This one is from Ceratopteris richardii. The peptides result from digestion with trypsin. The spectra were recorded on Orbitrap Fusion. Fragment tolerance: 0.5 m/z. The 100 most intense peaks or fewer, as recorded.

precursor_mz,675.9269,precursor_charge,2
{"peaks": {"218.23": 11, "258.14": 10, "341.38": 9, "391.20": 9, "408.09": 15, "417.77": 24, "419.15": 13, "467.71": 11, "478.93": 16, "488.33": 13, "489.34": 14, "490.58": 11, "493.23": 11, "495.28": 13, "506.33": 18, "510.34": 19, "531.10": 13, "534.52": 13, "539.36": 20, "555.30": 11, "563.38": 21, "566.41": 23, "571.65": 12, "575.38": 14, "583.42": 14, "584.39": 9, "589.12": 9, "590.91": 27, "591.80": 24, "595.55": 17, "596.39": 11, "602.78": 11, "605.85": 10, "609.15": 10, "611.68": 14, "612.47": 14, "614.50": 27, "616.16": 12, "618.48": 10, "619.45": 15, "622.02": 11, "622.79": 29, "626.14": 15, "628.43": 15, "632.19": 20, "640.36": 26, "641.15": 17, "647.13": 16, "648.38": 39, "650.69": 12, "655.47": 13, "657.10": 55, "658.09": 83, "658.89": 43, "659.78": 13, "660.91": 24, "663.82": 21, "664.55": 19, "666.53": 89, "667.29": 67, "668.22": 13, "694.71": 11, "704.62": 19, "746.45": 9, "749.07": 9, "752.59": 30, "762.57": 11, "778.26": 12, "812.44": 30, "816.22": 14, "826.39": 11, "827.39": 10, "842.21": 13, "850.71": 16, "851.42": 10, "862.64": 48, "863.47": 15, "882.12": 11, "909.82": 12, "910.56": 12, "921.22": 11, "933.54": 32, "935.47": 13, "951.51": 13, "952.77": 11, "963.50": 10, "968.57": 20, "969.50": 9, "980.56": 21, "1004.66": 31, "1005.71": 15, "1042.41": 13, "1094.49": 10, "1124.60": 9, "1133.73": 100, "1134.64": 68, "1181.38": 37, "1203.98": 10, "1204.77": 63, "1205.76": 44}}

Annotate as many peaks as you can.
y2 218.23 | y5 489.34 | y10++ 534.52 | b5 539.36 | y11++ 590.91 | y12++ 640.36 | prec-H2O++ 666.53 | y8 812.44 | b8 862.64 | b8 13C 863.47 | b9 933.54 | y9 968.57 | y9 13C 969.50 | b10 1004.66 | b10 13C 1005.71 | b11 1133.73 | b11 13C 1134.64 | b12 1204.77 | b12 13C 1205.76

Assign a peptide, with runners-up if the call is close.
1) AVIVRPILAAEAK - 0.99

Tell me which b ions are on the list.
b5, b8, b9, b10, b11 and b12.

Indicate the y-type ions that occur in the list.
y2, y5, y8, y9, y10, y11 and y12.